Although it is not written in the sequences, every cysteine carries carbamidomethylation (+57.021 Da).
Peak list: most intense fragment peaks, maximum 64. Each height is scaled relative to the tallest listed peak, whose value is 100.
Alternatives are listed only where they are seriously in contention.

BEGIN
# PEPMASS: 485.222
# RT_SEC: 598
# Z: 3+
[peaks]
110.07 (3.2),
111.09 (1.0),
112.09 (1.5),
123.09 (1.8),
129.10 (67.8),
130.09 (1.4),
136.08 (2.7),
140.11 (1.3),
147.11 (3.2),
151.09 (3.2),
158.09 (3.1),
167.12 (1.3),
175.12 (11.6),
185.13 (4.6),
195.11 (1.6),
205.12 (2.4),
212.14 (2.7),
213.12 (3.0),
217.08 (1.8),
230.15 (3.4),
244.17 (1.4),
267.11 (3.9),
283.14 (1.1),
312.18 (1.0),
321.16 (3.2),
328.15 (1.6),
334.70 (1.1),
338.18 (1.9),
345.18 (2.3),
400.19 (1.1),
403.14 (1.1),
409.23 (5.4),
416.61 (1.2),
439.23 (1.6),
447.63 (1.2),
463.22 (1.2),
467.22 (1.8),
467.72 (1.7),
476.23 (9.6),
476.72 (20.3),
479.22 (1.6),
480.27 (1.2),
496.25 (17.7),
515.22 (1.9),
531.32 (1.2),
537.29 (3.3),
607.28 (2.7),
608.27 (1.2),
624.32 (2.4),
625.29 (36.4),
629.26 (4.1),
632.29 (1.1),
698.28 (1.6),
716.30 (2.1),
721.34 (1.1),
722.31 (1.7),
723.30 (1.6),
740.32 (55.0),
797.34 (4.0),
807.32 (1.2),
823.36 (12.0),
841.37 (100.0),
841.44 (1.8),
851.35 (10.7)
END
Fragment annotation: y1 +R = 175.12, y2 +H = 312.18, y3 +P = 409.23, y3^2 = 205.12, y4 +A = 480.27, y5 +G = 537.29, y6 +S = 624.32, b4 = 400.19, b5 +D = 515.22, b7 +GG = 629.26, b8 +S = 716.30, y1-NH3 = 158.09, y7-NH3 = 721.34, b8-H2O = 698.28, precursor-H2O^3 = 479.22, imm(H) = 110.07, imm(R-NH3) = 112.09
Sequence: RGGEDGGSNSGAPHR
Chance of being right: 0.90
Mods: none
Elemental formula: C55H88N24O23
Calculated mass: 1452.6454 Da
Explained intensity: 11%
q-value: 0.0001
Protein match: Acyl-CoA-binding domain-containing protein 5 (ACBD5, P07106)
Protein positions: 380-394
Protein's organism: Bos taurus
Residues the ladder does not order: R1-E4
Another precursor seems to contribute: KTDEGTYR, 2+, precursor 485.24. Ions: b2 = 230.15, y2 = 338.18, b3 = 345.18, y3 = 439.23, y4 = 496.25, y5 = 625.29, b6 = 632.29, y6 = 740.32, y7 = 841.37

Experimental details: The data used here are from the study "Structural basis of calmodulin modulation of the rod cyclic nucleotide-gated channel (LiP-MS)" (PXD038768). The biological source of the sample is Bos taurus. Rod outer segments in LiP buffer, calmodulin titration, 5 min proteinase K or water, boiled, deoxycholate, TCEP/iodoacetamide, trypsin/Lys-C, C18 cleanup; Easy-nLC 1200 C18 120 min gradient, Orbitrap Exploris 480, 41-window DIA; pooled DDA for library. Recorded for this sample: material: rod outer segment membranes. The peptides come from proteins digested with trypsin. Spectra from Orbitrap Exploris 480, fragmentation method HCD.